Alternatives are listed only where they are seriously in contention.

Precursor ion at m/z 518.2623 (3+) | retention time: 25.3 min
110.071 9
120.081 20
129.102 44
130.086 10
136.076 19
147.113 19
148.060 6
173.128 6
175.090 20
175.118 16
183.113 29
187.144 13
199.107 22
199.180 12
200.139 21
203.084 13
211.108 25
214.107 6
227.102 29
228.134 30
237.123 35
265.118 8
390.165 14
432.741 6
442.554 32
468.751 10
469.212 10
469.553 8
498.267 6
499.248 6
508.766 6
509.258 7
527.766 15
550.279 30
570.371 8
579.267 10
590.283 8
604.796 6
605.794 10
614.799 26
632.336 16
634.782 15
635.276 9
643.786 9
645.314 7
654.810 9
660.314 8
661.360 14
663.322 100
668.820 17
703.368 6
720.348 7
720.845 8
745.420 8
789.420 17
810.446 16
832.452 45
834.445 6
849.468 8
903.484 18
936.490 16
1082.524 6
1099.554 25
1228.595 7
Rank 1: LNPEYFQTRQEK
P(correct): 99%
Elemental formula: C69H105N19O22
Theoretical neutral mass: 1551.7682 Da
Precursor error: -2.0 ppm
Bond coverage: 8 of 11
Residues the ladder does not order: T8-E11
Matched peaks: y1 (147.113); y5 (661.360); y6 (789.420); y7 (936.490); y7^2+ (468.751); y8 (1099.554); y8^2+ (550.279); y9 (1228.595); y9^2+ (614.799); y10^2+ (663.322); y10^3+ (442.554); y11^2+ (720.348); b2 (228.134); y1-H2O (129.102); y1-NH3 (130.086); y8-NH3 (1082.524); y9-H2O^2+ (605.794); y10-NH3^2+ (654.810); b2-NH3 (211.108); a2 (200.139); int. PE-CO (199.107); int. PE (227.102); int. PEY (390.165); immonium F (120.081); immonium Y (136.076); y11^2+ isotope (720.845)

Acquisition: Sample conditions: run type: standard. Frag. method: HCD. Material: synthetic peptides.